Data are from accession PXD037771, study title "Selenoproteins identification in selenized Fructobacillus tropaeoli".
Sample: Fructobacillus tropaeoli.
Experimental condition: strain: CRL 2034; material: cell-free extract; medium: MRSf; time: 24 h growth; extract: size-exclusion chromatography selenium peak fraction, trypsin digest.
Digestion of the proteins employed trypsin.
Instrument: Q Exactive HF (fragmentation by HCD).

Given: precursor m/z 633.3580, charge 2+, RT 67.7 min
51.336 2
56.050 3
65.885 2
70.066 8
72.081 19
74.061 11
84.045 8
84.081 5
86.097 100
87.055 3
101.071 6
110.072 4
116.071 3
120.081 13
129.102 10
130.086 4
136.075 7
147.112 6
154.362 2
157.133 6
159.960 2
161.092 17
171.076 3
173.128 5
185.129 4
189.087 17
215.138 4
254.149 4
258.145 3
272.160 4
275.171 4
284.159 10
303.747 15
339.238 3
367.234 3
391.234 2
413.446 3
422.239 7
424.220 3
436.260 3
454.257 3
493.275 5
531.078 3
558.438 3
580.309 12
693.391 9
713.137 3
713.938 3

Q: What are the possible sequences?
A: TSLGTILSAFQK, confident

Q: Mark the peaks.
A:
- 74.061: a1
- 84.045: imm. Q-NH3
- 84.081: imm. K-NH3
- 86.097: imm. L/I
- 101.071: imm. Q
- 120.081: imm. F
- 129.102: y1-H2O
- 130.086: y1-NH3
- 147.112: y1
- 161.092: a2
- 171.076: b2-H2O
- 189.087: b2
- 215.138: int TI
- 254.149: int LGT-H2O
- 258.145: y2-NH3
- 272.160: int LGT
- 275.171: y2
- 284.159: b3-H2O
- 422.239: y3
- 493.275: y4
- 580.309: y5
- 693.391: y6

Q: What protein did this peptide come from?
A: Uncharacterized protein (FTRO_0060020, A0A3F3H242), residues 41 to 52.

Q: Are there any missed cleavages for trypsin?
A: None.

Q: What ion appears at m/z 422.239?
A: Identity of m/z 422.239: y3 - the last 3 residues (FQK), charge 1+.

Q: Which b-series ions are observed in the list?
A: b2.